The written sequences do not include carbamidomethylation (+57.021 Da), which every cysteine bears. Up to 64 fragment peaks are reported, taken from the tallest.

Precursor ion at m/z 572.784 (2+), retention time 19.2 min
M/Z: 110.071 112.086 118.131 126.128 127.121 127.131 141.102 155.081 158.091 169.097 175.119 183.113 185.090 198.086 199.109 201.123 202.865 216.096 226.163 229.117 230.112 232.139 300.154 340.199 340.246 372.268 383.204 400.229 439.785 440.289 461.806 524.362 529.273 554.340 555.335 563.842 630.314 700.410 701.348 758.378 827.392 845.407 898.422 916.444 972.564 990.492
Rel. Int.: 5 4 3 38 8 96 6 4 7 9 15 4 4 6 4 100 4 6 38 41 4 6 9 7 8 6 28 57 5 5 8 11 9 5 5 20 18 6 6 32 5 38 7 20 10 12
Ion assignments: 112.09 (imm(R-NH3)), 141.10 (int. PA-CO), 158.09 (y_1-NH3), 169.10 (int. PA), 175.12 (y_1), 198.09 (int. ASG-H2O), 201.12 (a_2), 216.10 (int. ASG), 229.12 (b_2), 230.11 (int. GAT), 232.14 (y_2), 300.15 (b_3), 383.20 (y_4-NH3), 400.23 (y_4), 529.27 (y_5), 630.31 (y_6), 701.35 (y_7), 758.38 (y_8), 827.39 (y_9-H2O), 845.41 (y_9), 916.44 (y_10)
Peptide call: DLASGATEPAGR
Estimated probability: 99%
Modified residues: none
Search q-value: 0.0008
Taxon: Actinosynnema pretiosum
Residues whose order the peaks leave open: D1-L2, P9-A10

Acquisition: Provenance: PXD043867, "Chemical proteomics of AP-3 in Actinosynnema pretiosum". In terms of species, the sample is from Actinosynnema pretiosum. The study asks which proteins of the ansamitocin P-3 (AP-3) producer Actinosynnema pretiosum bind its own product. Cell lysates were photo-crosslinked with an AP-3-derived diazirine-alkyne probe (QG-YNE) or a control probe lacking AP-3 (dead-YNE), enriched on streptavidin, and compared by TMT 2-plex in three assays with different UV exposure times. Sample details: strain: ATCC 31280; material: mycelium cell lysate; genotype: wild type; extract: photoaffinity probe pull-down, streptavidin enrichment; tmt mix: dead-YNE control probe (126) and QG-YNE AP-3 probe (127). The proteins were cleaved with trypsin. Fragmentation by HCD; spectra measured on Orbitrap Fusion Lumos.